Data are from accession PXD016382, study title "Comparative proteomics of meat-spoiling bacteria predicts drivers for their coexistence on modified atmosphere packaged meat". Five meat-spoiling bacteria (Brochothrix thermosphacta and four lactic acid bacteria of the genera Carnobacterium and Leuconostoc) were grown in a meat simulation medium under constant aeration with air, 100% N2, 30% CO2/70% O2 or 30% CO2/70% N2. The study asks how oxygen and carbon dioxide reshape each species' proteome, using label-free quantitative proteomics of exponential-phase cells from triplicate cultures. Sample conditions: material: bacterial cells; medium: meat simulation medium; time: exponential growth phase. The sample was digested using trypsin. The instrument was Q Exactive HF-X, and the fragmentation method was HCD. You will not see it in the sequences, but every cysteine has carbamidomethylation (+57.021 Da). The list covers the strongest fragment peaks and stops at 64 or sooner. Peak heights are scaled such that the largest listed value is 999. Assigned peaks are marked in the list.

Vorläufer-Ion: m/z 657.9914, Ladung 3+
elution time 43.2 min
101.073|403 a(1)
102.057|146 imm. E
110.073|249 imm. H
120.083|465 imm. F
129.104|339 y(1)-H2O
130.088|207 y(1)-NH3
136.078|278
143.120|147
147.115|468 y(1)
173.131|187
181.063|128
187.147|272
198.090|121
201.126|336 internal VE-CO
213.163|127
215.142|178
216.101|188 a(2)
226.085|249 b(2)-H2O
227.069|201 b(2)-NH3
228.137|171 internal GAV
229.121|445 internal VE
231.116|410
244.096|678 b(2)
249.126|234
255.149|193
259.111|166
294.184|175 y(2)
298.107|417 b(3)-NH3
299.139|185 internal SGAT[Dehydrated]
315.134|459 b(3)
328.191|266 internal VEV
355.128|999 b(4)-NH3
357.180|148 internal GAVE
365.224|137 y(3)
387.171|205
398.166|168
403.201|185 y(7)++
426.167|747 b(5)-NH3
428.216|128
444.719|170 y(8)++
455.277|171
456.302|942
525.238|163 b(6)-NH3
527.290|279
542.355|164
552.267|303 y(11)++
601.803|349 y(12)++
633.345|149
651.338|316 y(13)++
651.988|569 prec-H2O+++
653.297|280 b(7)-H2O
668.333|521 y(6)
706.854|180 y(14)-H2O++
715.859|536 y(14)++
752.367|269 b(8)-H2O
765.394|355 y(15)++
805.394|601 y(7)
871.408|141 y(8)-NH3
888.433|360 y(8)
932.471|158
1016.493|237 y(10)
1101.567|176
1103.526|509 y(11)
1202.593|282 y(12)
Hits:
#1 QDAGAVEVVSGAT[Dehydrated]HSSEAFK, 90%
Explained intensity: 74%
Bonds covered: 14 of 19